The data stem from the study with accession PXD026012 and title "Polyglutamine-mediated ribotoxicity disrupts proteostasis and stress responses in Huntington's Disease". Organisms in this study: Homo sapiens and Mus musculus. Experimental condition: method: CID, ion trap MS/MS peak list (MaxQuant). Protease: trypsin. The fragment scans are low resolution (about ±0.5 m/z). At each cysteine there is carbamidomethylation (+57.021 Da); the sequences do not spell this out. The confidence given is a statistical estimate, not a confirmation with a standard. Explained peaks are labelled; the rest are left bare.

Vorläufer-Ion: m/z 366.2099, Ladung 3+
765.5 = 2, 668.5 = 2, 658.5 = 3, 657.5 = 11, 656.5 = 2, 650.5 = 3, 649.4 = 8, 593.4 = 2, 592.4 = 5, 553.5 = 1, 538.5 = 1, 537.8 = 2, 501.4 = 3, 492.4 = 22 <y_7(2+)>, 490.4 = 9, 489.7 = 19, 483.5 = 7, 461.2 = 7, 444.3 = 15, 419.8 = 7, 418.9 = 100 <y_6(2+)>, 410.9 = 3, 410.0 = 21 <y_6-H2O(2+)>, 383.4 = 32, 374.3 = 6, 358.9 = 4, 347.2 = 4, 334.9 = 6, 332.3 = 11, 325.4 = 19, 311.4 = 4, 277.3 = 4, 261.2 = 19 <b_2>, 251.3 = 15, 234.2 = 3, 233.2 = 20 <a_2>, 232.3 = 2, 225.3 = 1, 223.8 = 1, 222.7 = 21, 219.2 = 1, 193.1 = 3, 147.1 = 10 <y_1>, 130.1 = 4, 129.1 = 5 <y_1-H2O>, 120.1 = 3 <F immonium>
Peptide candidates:
#1 IFKNFK(+43.01)EK	likely, 70%
#2 IFK(+43.01)NFKEK	unlikely, 15%